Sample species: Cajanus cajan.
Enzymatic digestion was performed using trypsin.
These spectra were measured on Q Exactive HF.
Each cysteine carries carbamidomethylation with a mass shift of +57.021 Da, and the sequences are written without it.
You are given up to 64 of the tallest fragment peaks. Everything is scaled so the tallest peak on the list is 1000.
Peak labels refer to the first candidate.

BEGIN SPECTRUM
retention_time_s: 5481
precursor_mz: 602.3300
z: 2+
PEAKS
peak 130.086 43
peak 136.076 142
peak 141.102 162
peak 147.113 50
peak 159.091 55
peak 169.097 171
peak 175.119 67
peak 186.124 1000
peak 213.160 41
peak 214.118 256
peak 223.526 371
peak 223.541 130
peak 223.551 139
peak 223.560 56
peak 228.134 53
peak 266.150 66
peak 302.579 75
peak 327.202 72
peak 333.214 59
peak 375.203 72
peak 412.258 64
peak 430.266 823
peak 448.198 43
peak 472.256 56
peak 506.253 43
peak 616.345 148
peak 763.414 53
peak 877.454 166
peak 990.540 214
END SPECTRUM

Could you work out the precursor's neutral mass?
1202.645 Da; that is (m/z − 1.00728) times 2.

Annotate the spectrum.
147.113,y1 +K
333.214,y3 +SV
430.266,y4 +P
616.345,y5 +W
763.414,y6 +F
877.454,y7 +N
990.540,y8 +L
214.118,b2 +NV
327.202,b3 +L
130.086,y1-NH3
412.258,y4-H2O
186.124,a2
213.160,internal VL
228.134,internal LN
375.203,internal LNF
448.198,internal NFW
159.091,immonium W

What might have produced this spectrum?
NVLNFWPSVK, 0.99

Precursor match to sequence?
Compared with the calculated m/z (602.3297), the error amounts to +0.5 ppm.